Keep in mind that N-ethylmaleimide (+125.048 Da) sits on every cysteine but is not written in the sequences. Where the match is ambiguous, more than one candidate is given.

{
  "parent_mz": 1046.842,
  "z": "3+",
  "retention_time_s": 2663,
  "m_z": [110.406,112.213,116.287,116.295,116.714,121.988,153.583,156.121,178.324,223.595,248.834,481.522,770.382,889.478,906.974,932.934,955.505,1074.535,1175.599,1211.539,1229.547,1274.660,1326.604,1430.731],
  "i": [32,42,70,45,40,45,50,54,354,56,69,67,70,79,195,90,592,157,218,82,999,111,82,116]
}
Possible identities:
#1 REPSTAGAEGTGDPPPSTGVVTGQTEAEAAAVK - good, 90%
PTMs: none
Molecular formula: C130H212N38O52
Calculated mass: 3137.5113 Da
Explained intensity: 75%
Protein match: E3 ubiquitin protein ligase (FGENESH: predicted gene_3.617, A0A0K3CCP3)
Residues: 278-310
Taxon: Rhodotorula toruloides
Order not shown by the fragments: R1-A8, E9-D13, P15-T18, G19-V20, G23-Q24, T25-K33
Assigned peaks: b_8+ = 770.382, y_9+ = 889.478, y_19++ = 906.974, b_20++ = 932.934, y_20++ = 955.505, y_11+ = 1074.535, y_12+ = 1175.599, b_13-H2O+ = 1211.539, b_13+ = 1229.547, y_13+ = 1274.660, b_14+ = 1326.604, y_15+ = 1430.731

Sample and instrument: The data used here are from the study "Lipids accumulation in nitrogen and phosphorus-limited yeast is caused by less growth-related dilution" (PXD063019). The study's record names Yarrowia lipolytica and Rhodotorula toruloides. Sample details: strain: IFO0880; material: cells; method: label-free data-dependent acquisition, Orbitrap Fusion Lumos. Protein digestion was performed with trypsin. Precursors were fragmented using HCD.